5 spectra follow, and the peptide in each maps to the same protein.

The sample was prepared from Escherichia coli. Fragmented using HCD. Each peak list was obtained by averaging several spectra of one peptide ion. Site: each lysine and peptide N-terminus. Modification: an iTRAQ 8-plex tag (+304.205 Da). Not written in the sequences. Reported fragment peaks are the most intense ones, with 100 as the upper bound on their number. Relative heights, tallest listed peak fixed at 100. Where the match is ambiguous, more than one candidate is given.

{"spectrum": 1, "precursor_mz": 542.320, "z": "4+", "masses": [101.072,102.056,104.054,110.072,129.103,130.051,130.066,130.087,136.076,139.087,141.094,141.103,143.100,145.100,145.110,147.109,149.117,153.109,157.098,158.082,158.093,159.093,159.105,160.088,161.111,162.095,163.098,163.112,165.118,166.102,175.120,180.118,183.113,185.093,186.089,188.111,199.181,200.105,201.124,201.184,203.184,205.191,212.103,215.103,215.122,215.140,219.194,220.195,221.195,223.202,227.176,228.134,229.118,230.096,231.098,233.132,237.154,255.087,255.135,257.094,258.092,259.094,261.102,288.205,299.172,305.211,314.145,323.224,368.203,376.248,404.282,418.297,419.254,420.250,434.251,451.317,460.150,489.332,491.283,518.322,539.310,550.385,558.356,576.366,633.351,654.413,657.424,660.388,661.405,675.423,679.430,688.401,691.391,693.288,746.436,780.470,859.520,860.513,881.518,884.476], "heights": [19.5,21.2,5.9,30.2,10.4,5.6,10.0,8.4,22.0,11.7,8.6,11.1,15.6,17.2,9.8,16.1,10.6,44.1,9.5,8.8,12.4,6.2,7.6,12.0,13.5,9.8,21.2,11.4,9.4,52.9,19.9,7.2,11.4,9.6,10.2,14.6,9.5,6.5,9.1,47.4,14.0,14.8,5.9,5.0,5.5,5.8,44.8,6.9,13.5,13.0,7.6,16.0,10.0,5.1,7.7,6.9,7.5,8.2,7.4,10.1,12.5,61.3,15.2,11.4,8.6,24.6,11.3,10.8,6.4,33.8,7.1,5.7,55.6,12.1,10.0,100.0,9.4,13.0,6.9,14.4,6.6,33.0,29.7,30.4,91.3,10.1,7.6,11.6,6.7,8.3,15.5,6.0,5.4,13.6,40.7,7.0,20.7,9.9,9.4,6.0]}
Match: NVDIILNAQTTEVK - confident
Peak annotations: imm. Q (101.072), imm. E (102.056), int. LNA (299.172), tag ion (305.211), int. NAQ (314.145), b1 (419.254), b1 M+1 (420.250), y1 (451.317), b2 (518.322), y2 (550.385), b3 (633.351), y3-18 (661.405), y3 (679.430), b4 (746.436), y4 (780.470), b5 (859.520), b5 M+1 (860.513), y5 (881.518)

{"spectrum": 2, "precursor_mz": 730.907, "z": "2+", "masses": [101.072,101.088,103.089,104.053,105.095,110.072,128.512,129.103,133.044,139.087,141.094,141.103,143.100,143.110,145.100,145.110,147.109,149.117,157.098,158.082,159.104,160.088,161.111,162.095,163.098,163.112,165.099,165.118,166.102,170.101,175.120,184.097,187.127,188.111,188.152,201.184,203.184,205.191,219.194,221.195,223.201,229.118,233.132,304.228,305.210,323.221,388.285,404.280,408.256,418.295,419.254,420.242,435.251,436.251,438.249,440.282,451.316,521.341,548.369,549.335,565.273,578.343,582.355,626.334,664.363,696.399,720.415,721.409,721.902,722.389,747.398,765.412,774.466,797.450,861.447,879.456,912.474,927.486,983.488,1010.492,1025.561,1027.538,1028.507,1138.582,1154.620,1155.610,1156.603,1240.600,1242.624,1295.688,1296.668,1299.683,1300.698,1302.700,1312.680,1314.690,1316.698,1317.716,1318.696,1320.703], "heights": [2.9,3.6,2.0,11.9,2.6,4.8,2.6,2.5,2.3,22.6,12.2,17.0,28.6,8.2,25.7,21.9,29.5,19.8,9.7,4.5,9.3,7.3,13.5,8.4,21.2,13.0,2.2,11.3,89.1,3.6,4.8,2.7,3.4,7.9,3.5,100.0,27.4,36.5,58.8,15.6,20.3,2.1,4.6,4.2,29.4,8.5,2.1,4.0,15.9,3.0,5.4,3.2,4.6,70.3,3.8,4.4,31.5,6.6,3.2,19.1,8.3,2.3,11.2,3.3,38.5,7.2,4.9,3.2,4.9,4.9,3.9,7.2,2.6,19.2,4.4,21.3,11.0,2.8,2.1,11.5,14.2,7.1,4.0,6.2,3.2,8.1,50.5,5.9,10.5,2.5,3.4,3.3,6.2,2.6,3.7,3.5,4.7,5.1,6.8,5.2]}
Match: MLDTNMK - confident
Peak annotations: imm. M (104.053), tag ion (305.210), a1 (408.256), b1 (436.251), y1 (451.316), a2 (521.341), b2 (549.335), y2 (582.355), b3 (664.363), y3 (696.399), precursor-18(2+) (721.902), precursor-17(2+) (722.389), b4-18 (747.398), b4 (765.412), y4 (797.450), b5-18 (861.447), b5 (879.456), y5 (912.474), b6 (1010.492), y6 (1025.561)

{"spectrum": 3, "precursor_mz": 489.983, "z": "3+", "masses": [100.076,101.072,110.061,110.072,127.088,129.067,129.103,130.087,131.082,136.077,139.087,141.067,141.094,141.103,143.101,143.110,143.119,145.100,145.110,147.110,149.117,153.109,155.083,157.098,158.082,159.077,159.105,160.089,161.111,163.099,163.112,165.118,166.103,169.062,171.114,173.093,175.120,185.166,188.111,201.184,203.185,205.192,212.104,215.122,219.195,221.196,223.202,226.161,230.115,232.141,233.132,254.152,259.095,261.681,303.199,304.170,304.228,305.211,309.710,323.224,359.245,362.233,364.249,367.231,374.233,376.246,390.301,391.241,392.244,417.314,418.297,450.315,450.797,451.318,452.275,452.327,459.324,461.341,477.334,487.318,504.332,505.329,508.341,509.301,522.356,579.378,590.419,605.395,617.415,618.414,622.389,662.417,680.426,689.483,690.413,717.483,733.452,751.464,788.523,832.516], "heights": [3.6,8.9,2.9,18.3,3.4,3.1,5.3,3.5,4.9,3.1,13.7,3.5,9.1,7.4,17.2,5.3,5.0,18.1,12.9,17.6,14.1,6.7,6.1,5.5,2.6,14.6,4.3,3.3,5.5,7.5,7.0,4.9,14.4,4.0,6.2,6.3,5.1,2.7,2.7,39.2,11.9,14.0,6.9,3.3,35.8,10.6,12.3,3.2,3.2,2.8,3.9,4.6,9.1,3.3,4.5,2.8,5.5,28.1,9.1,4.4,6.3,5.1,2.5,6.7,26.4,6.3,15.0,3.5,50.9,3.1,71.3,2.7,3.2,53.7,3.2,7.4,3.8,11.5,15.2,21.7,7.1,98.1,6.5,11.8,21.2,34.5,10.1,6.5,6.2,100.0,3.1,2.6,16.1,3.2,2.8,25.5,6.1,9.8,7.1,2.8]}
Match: SIIVATGAK - confident
Peak annotations: int. GA-28 (101.072), int. GA (129.067), int. TG-28 (131.082), int. TG-18 (141.067), int. VA-28 (143.119), int. AT-28 (145.100), int. AT-18 (155.083), int. TG (159.077), int. VA (171.114), int. AT (173.093), int. ATG-18 (212.104), y1(2+) (226.161), int. ATG (230.115), y2(2+) (261.681), tag ion (305.211), a1 (364.249), y5-18(2+) (367.231), b1 (392.244), y1 (451.318), y1 M+1 (452.327), a2 (477.334), b2-18 (487.318), b2 (505.329), y2 (522.356), y3 (579.378), a3 (590.419), b3 (618.414), y4-18 (662.417), y4 (680.426), a4 (689.483), b4 (717.483), y5-18 (733.452), y5 (751.464), b5 (788.523), y6-18 (832.516)

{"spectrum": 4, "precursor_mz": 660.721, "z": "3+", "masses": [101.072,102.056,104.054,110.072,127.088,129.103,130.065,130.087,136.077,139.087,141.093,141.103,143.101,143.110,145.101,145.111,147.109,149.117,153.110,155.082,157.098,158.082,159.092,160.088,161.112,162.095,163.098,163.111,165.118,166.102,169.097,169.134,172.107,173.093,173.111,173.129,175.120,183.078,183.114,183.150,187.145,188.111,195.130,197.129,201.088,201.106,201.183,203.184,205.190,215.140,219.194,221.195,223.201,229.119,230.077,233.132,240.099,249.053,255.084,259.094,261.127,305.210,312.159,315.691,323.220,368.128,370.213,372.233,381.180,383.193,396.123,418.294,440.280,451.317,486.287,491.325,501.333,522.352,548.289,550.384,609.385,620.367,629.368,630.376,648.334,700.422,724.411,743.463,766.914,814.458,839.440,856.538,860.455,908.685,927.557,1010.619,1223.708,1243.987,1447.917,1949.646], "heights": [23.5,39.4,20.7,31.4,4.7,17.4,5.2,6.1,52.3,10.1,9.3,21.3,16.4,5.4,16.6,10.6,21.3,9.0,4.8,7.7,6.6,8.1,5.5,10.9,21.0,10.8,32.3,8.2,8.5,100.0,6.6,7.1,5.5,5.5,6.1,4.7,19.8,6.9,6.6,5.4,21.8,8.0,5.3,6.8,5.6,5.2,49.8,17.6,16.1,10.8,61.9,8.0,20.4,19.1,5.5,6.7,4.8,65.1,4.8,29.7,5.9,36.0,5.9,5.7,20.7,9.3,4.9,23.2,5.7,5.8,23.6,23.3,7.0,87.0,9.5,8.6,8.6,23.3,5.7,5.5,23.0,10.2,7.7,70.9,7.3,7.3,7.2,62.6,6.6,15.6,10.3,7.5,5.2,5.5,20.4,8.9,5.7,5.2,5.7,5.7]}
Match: PVELIATLDDSAK - confident
Peak annotations: imm. E (102.056), tag ion (305.210), y1 (451.317), b2 (501.333), y2 (522.352), y3 (609.385), b3 (630.376), y4 (724.411), b4 (743.463), y5 (839.440), b5 (856.538), b7-18 (1010.619)

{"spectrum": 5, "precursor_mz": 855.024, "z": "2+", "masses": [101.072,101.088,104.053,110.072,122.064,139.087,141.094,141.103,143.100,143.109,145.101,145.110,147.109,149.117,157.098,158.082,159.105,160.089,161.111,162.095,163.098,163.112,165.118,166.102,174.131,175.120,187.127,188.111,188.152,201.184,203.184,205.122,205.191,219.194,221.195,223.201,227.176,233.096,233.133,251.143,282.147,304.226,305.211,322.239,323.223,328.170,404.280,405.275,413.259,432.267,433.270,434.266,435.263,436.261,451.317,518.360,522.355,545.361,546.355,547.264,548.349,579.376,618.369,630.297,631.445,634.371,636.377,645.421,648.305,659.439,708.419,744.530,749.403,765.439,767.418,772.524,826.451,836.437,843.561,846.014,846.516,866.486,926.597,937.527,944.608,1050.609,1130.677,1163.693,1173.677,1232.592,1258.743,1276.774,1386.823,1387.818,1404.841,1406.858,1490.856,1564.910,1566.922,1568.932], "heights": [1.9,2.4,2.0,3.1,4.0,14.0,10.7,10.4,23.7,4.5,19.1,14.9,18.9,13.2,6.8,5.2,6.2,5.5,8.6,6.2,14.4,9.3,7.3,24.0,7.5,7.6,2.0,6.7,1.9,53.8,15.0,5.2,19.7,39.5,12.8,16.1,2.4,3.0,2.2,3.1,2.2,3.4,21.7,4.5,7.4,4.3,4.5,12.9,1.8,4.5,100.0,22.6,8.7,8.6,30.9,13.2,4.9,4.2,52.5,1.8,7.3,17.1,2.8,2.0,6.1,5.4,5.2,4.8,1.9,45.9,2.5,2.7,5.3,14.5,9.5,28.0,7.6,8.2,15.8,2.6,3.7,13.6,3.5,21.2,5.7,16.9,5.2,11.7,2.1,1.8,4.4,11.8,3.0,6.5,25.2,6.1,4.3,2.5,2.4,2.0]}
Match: QIIIATGEGAK - confident
Peak annotations: imm. Q (101.072), int. II (227.176), tag ion (305.211), a1 (405.275), b1 (433.270), b1 M+1 (434.266), b1 M+2 (435.263), y1 (451.317), a2 (518.360), y2 (522.355), b2 (546.355), y3 (579.376), a3 (631.445), b3 (659.439), y4 (708.419), a4 (744.530), y5 (765.439), b4 (772.524), b5 (843.561), precursor-18(2+) (846.014), precursor-17(2+) (846.516), y6 (866.486), b6-18 (926.597), y7 (937.527), b6 (944.608), y8 (1050.609), b8 (1130.677), y9 (1163.693), y10 (1276.774)

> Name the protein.
Alkyl hydroperoxide reductase subunit F (ahpF, P35340).

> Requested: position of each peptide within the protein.
MLDTNMK (1-7), PVELIATLDDSAK (20-32), SIIVATGAK (317-325), NVDIILNAQTTEVK (405-418), QIIIATGEGAK (496-506).

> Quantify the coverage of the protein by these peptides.
Coverage: 54 of 521 residues, 10%.